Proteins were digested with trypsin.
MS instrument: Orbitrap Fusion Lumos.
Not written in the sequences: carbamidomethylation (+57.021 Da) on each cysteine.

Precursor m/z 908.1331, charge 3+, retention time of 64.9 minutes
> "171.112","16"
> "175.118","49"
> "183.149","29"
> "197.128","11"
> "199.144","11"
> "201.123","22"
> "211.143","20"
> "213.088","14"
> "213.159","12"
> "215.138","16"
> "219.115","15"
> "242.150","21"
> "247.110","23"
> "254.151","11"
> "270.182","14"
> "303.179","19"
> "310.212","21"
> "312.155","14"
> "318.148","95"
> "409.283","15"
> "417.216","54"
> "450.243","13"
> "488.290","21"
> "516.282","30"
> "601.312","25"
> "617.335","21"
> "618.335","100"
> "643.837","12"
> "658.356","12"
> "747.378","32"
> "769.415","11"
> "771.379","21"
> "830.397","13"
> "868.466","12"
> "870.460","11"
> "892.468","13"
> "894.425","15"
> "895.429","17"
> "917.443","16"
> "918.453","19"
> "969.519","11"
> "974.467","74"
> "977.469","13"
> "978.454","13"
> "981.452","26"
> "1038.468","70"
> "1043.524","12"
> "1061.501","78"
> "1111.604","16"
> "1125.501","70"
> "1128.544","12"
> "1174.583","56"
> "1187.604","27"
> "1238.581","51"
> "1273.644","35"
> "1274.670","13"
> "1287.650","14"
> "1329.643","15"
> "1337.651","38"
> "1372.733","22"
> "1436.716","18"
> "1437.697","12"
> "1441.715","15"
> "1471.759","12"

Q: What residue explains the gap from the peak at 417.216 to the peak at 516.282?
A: The gap comes to 99.066. The residue that fits is valine (V), residue mass 99.068.

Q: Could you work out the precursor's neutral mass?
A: Take the m/z, subtract 1.00728, multiply what remains by 3, and you get 2721.377 Da.

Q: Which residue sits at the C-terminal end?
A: Arginine, i.e. R.

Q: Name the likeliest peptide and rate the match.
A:
#1 GLM[Oxidation]VVTGSESPIVVVLSGSM[Oxidation]EPAFQR (99%)

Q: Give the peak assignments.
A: y5 = 618.335; b3 = 318.148; y10-CH4SO = 1061.501; y9-CH4SO = 974.467; y10 = 1125.501; y9 = 1038.468; y11-CH4SO = 1174.583; b4 = 417.216; y11 = 1238.581; y1 = 175.118; y12 = 1337.651; y12-CH4SO = 1273.644; y6 = 747.378; b5 = 516.282; internal PI-CO = 183.149; b12 = 1187.604; y8 = 981.452; y5-NH3 = 601.312; internal M[Oxidation]V = 247.110; internal VT = 201.123; a5 = 488.290; internal PIV = 310.212; b6 = 617.335; internal PI = 211.143; y2 = 303.179; y13 = 1436.716; y7 isotope = 895.429; y8-CH4SO = 917.443; b2 = 171.112; internal M[Oxidation]V-CO = 219.115; y7 = 894.425; internal PIVV = 409.283; y3 = 450.243; b10 = 977.469; internal IV = 213.159; internal VV = 199.144; b3-CH4SO = 254.151

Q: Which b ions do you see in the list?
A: b2, b3, b4, b5, b6, b10 and b12.